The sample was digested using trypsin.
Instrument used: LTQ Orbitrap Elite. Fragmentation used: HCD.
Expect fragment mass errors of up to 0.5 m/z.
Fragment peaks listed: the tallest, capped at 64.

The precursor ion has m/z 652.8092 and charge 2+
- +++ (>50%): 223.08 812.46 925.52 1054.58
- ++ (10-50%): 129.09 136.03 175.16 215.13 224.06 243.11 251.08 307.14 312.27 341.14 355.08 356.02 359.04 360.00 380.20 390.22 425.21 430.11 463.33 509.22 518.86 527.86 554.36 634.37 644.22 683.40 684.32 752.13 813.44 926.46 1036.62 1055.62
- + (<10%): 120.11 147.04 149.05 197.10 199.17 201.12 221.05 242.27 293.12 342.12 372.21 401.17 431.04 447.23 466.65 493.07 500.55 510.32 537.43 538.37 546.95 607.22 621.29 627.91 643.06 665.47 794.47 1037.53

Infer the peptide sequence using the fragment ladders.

At charge 2+, a precursor m/z of 652.8092 gives a neutral mass of 1303.604 Da.

Series: y; read from: C-terminus; start: water plus a proton (19.018):
y1 175.16: +156.14 = R
y2 312.27: +137.11 = H
y3 425.21: +112.94 = L/I
y4 554.36: +129.15 = E
y5 683.40: +129.04 = E
y6 812.46: +129.06 = E
y7 925.52: +113.06 = L/I
y8 1054.58: +129.06 = E
From the last y ion to the intact peptide (MH+): 250.03 = a gap that may be C + F, or C + M(+15.99), or H + L/I, or S + Y (this step gives no order)

Start at 1.007 (a proton) and follow the b series from the N-terminus:
b2 251.08: +250.07 = a gap that may be C + F, or C + M(+15.99), or H + L/I, or S + Y (this step gives no order)
b3 380.20: +129.12 = E

Combined: {250.07}ELEEELHR. These steps give only the mass of each gap. Leu and Ile weigh the same, so both are written L.

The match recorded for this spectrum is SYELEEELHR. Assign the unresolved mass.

The gap of 250.07 is SY, calculated 250.095.
Whole peptide: calculated 1303.604 Da, measured 1303.604.

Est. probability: 99%
Fragment ions:
a2	223.08
y6	812.46
y8	1054.58
y7	925.52
b2	251.08
b3	380.20
y5	683.40
y1	175.16
y7 13C	926.46
y6 13C	813.44
y8 13C	1055.62
y4	554.36
y3	425.21
y2	312.27
imm. Y	136.03
y7^2	463.33
y5 13C	684.32
y8^2	527.86
y5-H2O	665.47
y6-H2O	794.47
y4-NH3	537.43